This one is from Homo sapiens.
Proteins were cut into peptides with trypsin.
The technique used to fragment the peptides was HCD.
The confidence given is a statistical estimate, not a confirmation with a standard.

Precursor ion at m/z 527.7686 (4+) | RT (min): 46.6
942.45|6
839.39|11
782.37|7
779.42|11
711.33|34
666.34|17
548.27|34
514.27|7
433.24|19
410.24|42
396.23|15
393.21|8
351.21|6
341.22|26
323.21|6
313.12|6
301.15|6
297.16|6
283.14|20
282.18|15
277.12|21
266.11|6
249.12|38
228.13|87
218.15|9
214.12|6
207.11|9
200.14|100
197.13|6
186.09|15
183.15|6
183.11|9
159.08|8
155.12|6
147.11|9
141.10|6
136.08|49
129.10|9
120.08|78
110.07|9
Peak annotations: 110.07 = Imm-H, 120.08 = Imm-F, 129.10 = y_1-H2O, 136.08 = Imm-Y, 147.11 = y_1, 159.08 = internal TG, 200.14 = y_2-H2O, 218.15 = y_2, 249.12 = a_2, 277.12 = b_2, 433.24 = y_4, 548.27 = y_5, 666.34 = internal PIHGNF, 711.33 = y_6, 782.37 = y_7, 839.39 = y_8, 942.45 = b_8
Call: FEPIHGNFLLTGAYDNTAK
How sure: high
PTMs: none
Formula: C97H142N24O29
Theoretical neutral mass: 2107.0375 Da
Explained intensity: 58%
Bond coverage: 9 of 18
Protein match: U4/U6 small nuclear ribonucleoprotein Prp4 (PRPF4, O43172)
Species: Homo sapiens